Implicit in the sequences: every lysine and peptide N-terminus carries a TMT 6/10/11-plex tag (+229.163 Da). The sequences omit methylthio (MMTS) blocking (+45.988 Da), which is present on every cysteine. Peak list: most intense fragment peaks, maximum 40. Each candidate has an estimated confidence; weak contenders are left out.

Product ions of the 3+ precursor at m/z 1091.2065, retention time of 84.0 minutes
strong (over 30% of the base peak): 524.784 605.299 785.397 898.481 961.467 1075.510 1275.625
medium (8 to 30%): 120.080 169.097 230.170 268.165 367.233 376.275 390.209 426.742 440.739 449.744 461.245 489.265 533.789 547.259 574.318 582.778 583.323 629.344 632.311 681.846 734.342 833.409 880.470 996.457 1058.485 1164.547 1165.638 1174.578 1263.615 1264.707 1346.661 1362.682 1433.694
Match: SPSQS[Phospho]SLPAVVVETFSATVNGAVEGSAGTGR (0.45); else SPSQSS[Phospho]LPAVVVETFSATVNGAVEGSAGTGR (0.40); else S[Phospho]PSQSSLPAVVVETFSATVNGAVEGSAGTGR (0.10)
Localization is not certain.
From protein: Bridging integrator 1 (Bin1, A0A3Q4EBK4)
Position in protein: 301-331
Observed mass: 3270.598 Da
Fragment matches (best match): Imm-F (120.080), internal PA (169.097), cleaved tag (230.170), internal PAV (268.165), internal PAVV (367.233), y4 (390.209), y5 (461.245), y7 (605.299), b4 (629.344), y8 (734.342), b6-H3PO4 (785.397), y9 (833.409), b7-H3PO4 (898.481), y11 (961.467), b7 (996.457), y12-NH3 (1058.485), y12 (1075.510), b9 (1164.547), b10-H3PO4 (1165.638), y13 (1174.578), b10 (1263.615), b11-H3PO4 (1264.707), y14 (1275.625), y15 (1346.661), b11 (1362.682), y16 (1433.694)

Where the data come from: Species sampled: Mus musculus. Experimental condition: strain: C57BL/6J; material: quadriceps muscle; extract: TiO2 phosphopeptide enrichment (acetyl-lysine flow-through); sex: female; mixed groups: young, aged, aged + Corylin, pooled reference. enzyme=trypsin. Mass spectrometer used: Orbitrap Fusion Lumos.